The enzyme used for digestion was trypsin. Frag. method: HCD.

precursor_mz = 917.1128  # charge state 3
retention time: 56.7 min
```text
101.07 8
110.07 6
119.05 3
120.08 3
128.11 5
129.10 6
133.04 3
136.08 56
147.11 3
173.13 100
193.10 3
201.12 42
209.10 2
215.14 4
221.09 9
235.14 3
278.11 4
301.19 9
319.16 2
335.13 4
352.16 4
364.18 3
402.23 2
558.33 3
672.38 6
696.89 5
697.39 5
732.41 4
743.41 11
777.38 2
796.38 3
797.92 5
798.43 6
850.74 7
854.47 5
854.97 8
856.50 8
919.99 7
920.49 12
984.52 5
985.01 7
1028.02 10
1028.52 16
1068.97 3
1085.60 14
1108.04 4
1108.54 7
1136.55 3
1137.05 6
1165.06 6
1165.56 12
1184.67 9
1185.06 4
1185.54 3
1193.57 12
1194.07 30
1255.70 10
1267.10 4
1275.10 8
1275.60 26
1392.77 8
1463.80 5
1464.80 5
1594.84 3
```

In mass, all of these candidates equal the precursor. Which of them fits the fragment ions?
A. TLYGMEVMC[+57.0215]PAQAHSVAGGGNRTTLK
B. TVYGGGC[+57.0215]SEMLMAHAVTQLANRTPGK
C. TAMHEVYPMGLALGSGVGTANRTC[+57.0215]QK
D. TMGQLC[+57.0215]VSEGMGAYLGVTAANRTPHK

B. The b and y ions that match come to 3 for A, 27 for B, 1 for C and 2 for D.

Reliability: firm, 99%
Assigned peaks: Q immonium (101.07) | H immonium (110.07) | y1-H2O (129.10) | C(cam) immonium (133.04) | Y immonium (136.08) | y1 (147.11) | a2 (173.13) | int YG-CO (193.10) | b2 (201.12) | int AH (209.10) | int YG (221.09) | int YGG (278.11) | y3 (301.19) | int YGGG (335.13) | b3 (364.18) | y4 (402.23) | y5 (558.33) | y6 (672.38) | y13^2 (696.89) | y13^2 iso1 (697.39) | y14^2 (732.41) | y7 (743.41) | y15^2 (797.92) | y15^2 iso1 (798.43) | y16^2 (854.47) | y16^2 iso1 (854.97) | y8 (856.50) | y17^2 (919.99) | y17^2 iso1 (920.49) | y18^2 (984.52) | y19^2 (1028.02) | y19^2 iso1 (1028.52) | y10 (1085.60) | y20^2 (1108.04) | y20^2 iso1 (1108.54) | y21^2 (1136.55) | y21^2 iso1 (1137.05) | y22^2 (1165.06) | y22^2 iso1 (1165.56) | y11 (1184.67) | y23-NH3^2 (1185.06) | y23^2 (1193.57) | y23^2 iso1 (1194.07) | y12 (1255.70) | y24^2 (1275.10) | y13 (1392.77) | y14 (1463.80) | y14 iso1 (1464.80) | y15 (1594.84)